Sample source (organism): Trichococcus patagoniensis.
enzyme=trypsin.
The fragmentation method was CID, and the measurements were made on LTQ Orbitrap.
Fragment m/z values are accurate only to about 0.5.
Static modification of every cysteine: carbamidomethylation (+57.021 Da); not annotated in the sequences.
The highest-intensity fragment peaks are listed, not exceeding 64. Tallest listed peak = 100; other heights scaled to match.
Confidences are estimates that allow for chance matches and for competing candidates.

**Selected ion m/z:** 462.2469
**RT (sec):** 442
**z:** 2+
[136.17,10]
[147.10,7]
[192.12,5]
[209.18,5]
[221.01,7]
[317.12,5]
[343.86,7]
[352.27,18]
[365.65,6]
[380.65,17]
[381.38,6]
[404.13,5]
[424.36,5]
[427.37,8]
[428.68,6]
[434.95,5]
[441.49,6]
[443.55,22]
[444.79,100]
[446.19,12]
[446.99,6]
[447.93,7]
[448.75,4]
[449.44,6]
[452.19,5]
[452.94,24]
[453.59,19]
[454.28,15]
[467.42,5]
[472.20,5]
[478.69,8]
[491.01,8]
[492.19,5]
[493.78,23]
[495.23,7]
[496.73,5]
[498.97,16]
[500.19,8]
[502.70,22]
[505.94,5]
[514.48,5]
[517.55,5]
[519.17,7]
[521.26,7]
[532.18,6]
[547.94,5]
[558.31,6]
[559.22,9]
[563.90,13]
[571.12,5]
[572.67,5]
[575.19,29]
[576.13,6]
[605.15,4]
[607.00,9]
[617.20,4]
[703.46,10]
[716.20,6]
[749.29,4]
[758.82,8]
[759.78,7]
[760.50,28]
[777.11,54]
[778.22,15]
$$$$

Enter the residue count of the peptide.
The peptide has 8 residues.

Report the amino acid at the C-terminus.
It is lysine (K).

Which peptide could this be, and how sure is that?
YGKEEAVK
Estimated probability: 0.99
Alternatives: none

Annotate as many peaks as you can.
147.10 (y1); 317.12 (y3); 446.19 (y4); 575.19 (y5); 703.46 (y6); 352.27 (y6(2+)); 760.50 (y7); 221.01 (b2); 607.00 (b5); 777.11 (b7); 576.13 (y5 isotope); 778.22 (b7 isotope)

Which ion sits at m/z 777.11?
The signal at m/z 777.11 corresponds to b7, namely the first 7 residues (YGKEEAV), charge 1+.

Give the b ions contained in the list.
b2, b5 and b7.

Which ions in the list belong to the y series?
y1, y3, y4, y5, y6 and y7.